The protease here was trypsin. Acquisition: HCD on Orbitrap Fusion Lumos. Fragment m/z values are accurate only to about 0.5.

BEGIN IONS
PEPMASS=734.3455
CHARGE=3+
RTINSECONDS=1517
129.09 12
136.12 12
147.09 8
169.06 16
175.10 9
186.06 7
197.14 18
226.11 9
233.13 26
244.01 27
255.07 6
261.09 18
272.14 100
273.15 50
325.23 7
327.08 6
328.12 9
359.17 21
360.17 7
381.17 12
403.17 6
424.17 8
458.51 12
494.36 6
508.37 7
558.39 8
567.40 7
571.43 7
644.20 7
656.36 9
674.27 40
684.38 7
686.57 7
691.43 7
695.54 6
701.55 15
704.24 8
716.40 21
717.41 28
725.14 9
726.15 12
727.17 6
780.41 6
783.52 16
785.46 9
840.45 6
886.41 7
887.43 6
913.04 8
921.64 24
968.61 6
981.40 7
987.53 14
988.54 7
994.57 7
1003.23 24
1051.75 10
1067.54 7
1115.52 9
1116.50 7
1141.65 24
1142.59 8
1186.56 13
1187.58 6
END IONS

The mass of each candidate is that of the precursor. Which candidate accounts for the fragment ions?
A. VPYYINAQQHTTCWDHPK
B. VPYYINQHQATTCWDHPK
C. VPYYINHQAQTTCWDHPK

The peptide is VPYYINHQAQTTCWDHPK (C).

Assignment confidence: 99%
Assignments: 129.09 y1-H2O; 136.12 Imm-Y; 147.09 y1; 169.06 a2; 197.14 b2; 226.11 y2-H2O; 381.17 y3; 494.36 y8++; 508.37 b8++; 558.39 y9++; 701.55 y17+++; 717.41 y12-H2O++; 726.15 y12++; 783.52 y13++; 785.46 y6; 886.41 y7; 921.64 y15++; 987.53 y8 or a8; 1003.23 y16++; 1051.75 y17++; 1115.52 y9; 1116.50 y9 isotope; 1186.56 y10; 1187.58 y10 isotope